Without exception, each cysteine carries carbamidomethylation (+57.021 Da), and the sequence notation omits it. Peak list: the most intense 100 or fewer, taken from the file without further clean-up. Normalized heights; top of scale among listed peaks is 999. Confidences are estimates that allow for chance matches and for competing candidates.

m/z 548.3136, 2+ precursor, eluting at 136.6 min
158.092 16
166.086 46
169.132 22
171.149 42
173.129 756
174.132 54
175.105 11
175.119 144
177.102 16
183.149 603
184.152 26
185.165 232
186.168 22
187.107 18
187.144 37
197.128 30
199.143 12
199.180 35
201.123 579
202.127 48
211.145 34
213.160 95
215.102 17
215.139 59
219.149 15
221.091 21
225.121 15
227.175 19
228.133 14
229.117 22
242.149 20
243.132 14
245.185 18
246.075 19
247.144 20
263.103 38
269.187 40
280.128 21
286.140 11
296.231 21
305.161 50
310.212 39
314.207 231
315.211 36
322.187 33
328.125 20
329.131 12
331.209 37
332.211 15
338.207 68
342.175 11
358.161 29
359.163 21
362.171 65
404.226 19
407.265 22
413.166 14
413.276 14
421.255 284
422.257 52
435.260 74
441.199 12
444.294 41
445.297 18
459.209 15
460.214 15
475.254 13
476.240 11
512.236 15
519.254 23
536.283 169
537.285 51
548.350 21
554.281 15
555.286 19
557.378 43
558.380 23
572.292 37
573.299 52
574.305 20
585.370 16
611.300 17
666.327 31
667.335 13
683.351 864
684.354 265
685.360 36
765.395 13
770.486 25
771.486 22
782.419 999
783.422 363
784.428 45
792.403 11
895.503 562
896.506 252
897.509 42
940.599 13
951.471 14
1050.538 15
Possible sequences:
#1 SLIVFDVFR [0.99]
Calculated monoisotopic mass: 1094.6124 Da; Mass error: +0.2 ppm; Explained intensity: 77%; Bonds covered: 7 of 8; Species: Aquifex aeolicus; Neutral mass: 1094.613 Da; Stretches of unproven order: S1-L2
Ions assigned:
mz,ion
158.092,y1-NH3
173.129,a2
174.132,a2+i
175.119,y1
185.165,IV-CO internal
186.168,IV-CO internal+i
187.107,DV-CO internal
199.180,LI-CO internal
201.123,b2
202.127,b2+i
213.160,IV internal
215.102,DV internal
219.149,VF-CO internal
227.175,LI internal
247.144,VF internal
263.103,FD internal
305.161,y2-NH3
314.207,b3
315.211,b3+i
322.187,y2
362.171,VFD internal
404.226,y3-NH3
413.276,b4
421.255,y3
422.257,y3+i
475.254,IVFD internal
519.254,y4-NH3
536.283,y4
537.285,y4+i
666.327,y5-NH3
667.335,y5-NH3+i
683.351,y5
684.354,y5+i
685.360,y5+2i
765.395,y6-NH3
782.419,y6
783.422,y6+i
784.428,y6+2i
895.503,y7
896.506,y7+i
897.509,y7+2i

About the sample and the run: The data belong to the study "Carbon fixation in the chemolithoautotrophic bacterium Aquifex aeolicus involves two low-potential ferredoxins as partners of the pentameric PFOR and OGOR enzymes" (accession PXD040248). The material is from Aquifex aeolicus. Recorded for this sample: strain: VF5; material: cells; medium: SME mineral medium with thiosulfate under H2/CO2; time: late exponential phase; extract: total protein extract (5% SDS), S-Trap digestion. The digest was prepared with trypsin. Instrument = Q Exactive; fragmentation = HCD.